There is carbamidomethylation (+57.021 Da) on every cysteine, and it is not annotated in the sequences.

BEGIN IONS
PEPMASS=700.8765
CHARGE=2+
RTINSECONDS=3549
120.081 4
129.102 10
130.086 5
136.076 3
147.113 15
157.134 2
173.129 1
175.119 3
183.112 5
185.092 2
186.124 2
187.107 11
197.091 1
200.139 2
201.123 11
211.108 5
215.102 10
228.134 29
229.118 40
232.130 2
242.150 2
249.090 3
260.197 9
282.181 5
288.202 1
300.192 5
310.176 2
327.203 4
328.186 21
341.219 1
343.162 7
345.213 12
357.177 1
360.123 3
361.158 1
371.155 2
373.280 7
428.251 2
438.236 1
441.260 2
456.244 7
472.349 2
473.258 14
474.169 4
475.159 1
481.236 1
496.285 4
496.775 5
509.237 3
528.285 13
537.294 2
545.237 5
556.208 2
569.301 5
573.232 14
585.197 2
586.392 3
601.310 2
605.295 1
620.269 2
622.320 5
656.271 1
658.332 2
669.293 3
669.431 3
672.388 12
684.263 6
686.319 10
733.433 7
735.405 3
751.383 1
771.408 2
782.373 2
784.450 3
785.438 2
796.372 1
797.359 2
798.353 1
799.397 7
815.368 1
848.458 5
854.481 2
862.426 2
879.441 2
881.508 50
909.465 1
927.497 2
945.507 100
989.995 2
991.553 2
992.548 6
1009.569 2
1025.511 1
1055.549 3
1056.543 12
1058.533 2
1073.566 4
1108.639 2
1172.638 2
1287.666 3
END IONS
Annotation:
129.102 y1-H2O
130.086 y1-NH3
147.113 y1
187.107 int DV-CO
200.139 int VQ-CO
201.123 a2
211.108 b2-H2O
215.102 int DV
228.134 int VQ
229.118 b2
260.197 y2
300.192 a3
310.176 b3-H2O
327.203 int NVL
328.186 b3
343.162 int DVQ
360.123 int PDM(ox)
373.280 y3
428.251 a4
438.236 b4-H2O
441.260 y8-CH4SO++
456.244 b4
472.349 y4
473.258 y8++
474.169 int PDM(ox)N
528.285 y9-H2O++
537.294 y9++
573.232 int PDM(ox)NV
586.392 y5
669.431 y6-CH4SO
686.319 int PDM(ox)NVL
733.433 y6
797.359 b7-H2O
815.368 b7
848.458 y7
881.508 y8-CH4SO
927.497 y8-H2O
945.507 y8
1009.569 y9-CH4SO
1055.549 y9-H2O
1056.543 y9-NH3
1073.566 y9
1108.639 y10-CH4SO
1172.638 y10
1287.666 y11
Likeliest peptide: LDVQPDM(ox)NVLLK (0.99)
Elemental formula: C61H105N15O20S
Error: +0.2 ppm
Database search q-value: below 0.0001
Protein match: Serpin peptidase inhibitor, clade G (C1 inhibitor), member 1 (serping1, A0A8C4IUI1)
Location: 503-514
Taxon: Dicentrarchus labrax
Order not shown by the fragments: none

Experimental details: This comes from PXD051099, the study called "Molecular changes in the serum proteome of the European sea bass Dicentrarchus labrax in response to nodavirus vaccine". Sampled organism(s): Dicentrarchus labrax. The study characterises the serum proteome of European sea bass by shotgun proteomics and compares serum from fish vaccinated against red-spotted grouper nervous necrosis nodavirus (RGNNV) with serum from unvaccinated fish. Recorded for this sample: material: blood serum. Cleavage enzyme: trypsin. The spectra were recorded on Orbitrap Exploris 480.